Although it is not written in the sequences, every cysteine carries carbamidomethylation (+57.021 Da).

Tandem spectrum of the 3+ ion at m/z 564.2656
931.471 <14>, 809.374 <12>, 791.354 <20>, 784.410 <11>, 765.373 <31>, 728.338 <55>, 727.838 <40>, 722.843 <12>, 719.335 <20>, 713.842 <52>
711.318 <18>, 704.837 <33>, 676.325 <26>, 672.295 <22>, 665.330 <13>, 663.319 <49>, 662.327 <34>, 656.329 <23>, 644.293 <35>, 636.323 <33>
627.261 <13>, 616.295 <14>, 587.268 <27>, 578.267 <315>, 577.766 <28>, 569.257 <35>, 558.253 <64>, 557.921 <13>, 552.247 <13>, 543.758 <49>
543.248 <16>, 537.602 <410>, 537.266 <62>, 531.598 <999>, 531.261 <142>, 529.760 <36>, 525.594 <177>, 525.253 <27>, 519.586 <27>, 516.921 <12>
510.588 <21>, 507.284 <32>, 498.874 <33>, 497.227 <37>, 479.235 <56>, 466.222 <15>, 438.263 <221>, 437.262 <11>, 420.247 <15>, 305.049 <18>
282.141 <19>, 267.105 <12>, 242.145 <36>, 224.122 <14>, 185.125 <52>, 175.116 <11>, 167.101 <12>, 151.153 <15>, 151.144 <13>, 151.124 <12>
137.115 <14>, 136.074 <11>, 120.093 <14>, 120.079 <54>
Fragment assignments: 185.125 is y1 +R[+10.0083] | 242.145 is y2 +G | 438.263 is y4 +PV | 282.141 is b2 +R[+10.0083]D | 497.227 is b4 +NT | 644.293 is b5 +F | 791.354 is b6 +F | 479.235 is b7 2+ +R[+10.0083] | 543.758 is b8 2+ +E | 627.261 is b9 2+ +S[+79.9663] | 420.247 is y4-H2O | 507.284 is y5-H3PO4 | 636.323 is y6-H3PO4 | 656.329 is y11-H3PO4 2+ | 713.842 is y12-H3PO4 2+ | 578.267 is b9-H3PO4 2+ | 676.325 is b11-H3PO4 2+ | 704.837 is b12-H3PO4 2+ | 616.295 is a5 | 531.598 is p-H3PO4 3+ | 558.253 is p-H2O 3+ | 120.079 is F immonium
Assignment: R[+10.0083]DNTFFR[+10.0083]ES[+79.9663]PVGR[+10.0083]
Certainty: 99%
Mods: a heavy SILAC label on R1, a heavy SILAC label on R7, phosphorylation on S9 and a heavy SILAC label on R13; Molecular formula: C50[13C]18H106N11[15N]12O24P; Error: -1.0 ppm; Source protein: Periphilin-1 (PPHLN1, Q8NEY8); Organism: Homo sapiens; Precursor neutral mass: 1689.775 Da; Residues whose order the peaks leave open: R1-D2, N3-T4, P10-V11

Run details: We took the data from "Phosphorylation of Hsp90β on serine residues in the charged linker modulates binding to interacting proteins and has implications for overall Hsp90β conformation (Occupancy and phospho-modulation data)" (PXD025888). The biological source of the sample is Homo sapiens. Instrument of acquisition: Orbitrap Fusion.